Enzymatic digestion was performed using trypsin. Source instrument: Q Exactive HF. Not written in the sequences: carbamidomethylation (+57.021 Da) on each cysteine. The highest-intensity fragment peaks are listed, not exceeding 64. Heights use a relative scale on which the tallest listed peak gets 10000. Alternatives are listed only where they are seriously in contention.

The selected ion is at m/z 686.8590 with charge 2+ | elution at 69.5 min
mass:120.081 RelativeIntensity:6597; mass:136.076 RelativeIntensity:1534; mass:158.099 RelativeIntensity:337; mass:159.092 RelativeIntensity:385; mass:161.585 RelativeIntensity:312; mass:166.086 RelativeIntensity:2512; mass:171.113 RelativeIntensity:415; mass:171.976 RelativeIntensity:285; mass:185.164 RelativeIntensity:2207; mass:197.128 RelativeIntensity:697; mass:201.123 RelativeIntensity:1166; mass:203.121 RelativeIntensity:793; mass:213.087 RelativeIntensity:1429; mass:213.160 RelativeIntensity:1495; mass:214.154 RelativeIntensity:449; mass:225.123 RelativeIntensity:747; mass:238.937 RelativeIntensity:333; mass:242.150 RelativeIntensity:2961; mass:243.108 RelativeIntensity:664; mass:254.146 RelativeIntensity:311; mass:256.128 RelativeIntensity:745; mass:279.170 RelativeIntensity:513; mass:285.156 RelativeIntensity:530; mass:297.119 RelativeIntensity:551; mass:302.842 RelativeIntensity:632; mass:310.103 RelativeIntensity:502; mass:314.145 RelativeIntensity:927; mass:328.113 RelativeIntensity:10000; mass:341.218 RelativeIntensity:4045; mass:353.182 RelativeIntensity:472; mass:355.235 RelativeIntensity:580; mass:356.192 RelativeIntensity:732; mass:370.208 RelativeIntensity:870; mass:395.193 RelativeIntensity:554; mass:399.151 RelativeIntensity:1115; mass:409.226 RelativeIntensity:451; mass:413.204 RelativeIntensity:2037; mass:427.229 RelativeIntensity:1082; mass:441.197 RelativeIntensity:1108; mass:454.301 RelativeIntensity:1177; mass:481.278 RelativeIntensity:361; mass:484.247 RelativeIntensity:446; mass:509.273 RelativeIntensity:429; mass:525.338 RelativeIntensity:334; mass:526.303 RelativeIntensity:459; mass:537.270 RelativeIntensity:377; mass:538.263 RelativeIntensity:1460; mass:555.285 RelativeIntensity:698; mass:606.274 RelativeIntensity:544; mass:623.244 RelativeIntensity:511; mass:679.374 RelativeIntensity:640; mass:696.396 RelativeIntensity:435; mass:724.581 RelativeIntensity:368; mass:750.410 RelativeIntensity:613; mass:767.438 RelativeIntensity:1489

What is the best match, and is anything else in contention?
VLQLQNAPDDIF
Certainty: 0.99

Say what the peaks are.
immonium F = 120.08; y1 = 166.09; a2 = 185.16; b2 = 213.16; y2 = 279.17; int QNA = 314.15; int PDD = 328.11; b3 = 341.22; int LQL = 355.24; int LQN = 356.19; int QLQ = 370.21; int APDD = 399.15; int LQNA = 427.23; int PDDI = 441.20; b4 = 454.30; int QLQN = 484.25; y5 = 606.27; b6-17 = 679.37; b6 = 696.40; b7-17 = 750.41; b7 = 767.44